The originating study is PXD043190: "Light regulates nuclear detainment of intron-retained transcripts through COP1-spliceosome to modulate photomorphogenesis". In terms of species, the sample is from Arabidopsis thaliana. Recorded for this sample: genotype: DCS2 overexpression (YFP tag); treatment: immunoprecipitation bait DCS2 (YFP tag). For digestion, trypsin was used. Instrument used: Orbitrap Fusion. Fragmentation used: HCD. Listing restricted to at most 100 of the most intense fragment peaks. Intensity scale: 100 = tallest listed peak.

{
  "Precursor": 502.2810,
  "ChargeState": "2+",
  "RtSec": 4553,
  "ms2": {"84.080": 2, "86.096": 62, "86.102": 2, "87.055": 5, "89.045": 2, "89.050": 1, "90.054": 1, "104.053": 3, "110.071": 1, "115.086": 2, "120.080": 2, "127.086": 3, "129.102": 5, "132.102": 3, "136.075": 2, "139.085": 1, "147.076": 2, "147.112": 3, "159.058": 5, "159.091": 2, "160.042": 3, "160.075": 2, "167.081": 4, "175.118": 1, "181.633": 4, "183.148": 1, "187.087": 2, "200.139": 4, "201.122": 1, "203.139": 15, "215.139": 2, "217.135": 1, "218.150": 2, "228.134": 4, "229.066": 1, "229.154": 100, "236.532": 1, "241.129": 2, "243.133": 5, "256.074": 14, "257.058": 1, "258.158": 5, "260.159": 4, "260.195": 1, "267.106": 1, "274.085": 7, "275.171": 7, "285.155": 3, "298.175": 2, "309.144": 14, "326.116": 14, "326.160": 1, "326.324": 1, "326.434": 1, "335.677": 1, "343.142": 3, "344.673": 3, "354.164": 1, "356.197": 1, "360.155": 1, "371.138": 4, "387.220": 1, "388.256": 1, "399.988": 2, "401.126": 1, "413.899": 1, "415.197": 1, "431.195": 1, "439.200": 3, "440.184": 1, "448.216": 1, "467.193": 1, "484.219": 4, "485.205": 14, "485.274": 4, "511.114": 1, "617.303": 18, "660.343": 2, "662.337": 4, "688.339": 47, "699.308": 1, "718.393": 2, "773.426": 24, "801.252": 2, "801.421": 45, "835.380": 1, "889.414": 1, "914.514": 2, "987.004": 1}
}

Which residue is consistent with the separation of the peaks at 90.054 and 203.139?
The spacing of 113.085 matches leucine or isoleucine (L/I), whose residue mass is 113.084.

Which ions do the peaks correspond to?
{"90.054": "y1+", "203.139": "y2+", "258.158": "b2+", "617.303": "b5+", "688.339": "b6+", "344.673": "b6++", "801.421": "b7+", "914.514": "b8+", "241.129": "b2-NH3+", "660.343": "a6+", "773.426": "a7+", "360.155": "internal-PFD", "431.195": "internal-PFDA", "86.096": "imm L/I", "120.080": "imm F"}

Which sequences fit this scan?
TRPFDAILA
Confidence: high
Alternatives: none close

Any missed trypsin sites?
No, none.

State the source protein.
Phospho-2-dehydro-3-deoxyheptonate aldolase (At1g22410, Q9SK84), residues 435 to 443; number of other genes with the same peptide: 2.

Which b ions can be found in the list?
b2, b5, b6, b7 and b8.